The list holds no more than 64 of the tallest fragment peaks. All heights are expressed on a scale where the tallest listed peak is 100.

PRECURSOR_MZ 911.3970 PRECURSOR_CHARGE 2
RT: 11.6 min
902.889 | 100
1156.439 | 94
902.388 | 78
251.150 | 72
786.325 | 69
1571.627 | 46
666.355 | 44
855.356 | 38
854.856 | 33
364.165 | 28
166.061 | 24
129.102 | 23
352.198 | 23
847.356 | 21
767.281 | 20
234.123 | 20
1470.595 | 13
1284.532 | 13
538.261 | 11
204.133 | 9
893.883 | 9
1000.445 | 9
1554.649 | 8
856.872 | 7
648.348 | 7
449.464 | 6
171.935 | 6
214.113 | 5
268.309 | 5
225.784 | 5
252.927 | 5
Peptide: no reliable match

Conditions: The biological source of the sample is Homo sapiens. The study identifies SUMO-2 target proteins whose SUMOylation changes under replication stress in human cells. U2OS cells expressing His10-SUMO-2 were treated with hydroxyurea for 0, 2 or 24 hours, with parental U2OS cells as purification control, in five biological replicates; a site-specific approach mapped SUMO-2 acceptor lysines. The sample: strain: U2OS; treatment: untreated; time: 0 h; extract: His10-SUMO-2 conjugate purification (denaturing). Peptides were produced with trypsin as the protease. Method used for fragmentation: HCD.